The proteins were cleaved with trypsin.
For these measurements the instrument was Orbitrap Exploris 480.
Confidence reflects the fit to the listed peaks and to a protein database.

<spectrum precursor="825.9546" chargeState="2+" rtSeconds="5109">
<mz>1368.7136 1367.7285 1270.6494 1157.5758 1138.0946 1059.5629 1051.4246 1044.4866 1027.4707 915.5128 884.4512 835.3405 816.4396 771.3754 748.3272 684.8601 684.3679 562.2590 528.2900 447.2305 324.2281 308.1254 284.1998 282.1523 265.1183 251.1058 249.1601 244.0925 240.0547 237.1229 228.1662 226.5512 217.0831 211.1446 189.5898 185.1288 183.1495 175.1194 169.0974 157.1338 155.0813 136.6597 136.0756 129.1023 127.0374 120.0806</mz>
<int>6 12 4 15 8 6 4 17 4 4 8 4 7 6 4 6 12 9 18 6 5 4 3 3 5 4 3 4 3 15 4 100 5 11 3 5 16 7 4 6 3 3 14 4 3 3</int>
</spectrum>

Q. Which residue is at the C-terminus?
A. Arginine (R).

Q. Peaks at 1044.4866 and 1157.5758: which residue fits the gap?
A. Difference 113.0892, in line with leucine or isoleucine (L/I) (residue mass 113.0841).

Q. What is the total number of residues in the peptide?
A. A total of 16 residues.

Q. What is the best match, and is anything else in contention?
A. LGIPILC[Carbamidomethyl]LQDGPAGAR (99%)

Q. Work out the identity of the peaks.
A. y_1 175.1194; y_6 528.2900; y_8 771.3754; y_9 884.4512; y_10 1044.4866; y_11 1157.5758; y_12 1270.6494; y_13 1367.7285; y_13^2 684.3679; b_3 284.1998; y_10-NH3 1027.4707; int(IPI) 324.2281

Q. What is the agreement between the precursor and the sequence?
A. By calculation the m/z is 825.9534, which means an error of +1.4 ppm.

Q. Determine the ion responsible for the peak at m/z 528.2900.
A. m/z 528.2900 represents y_6, namely the last 6 residues (GPAGAR), charge 1+.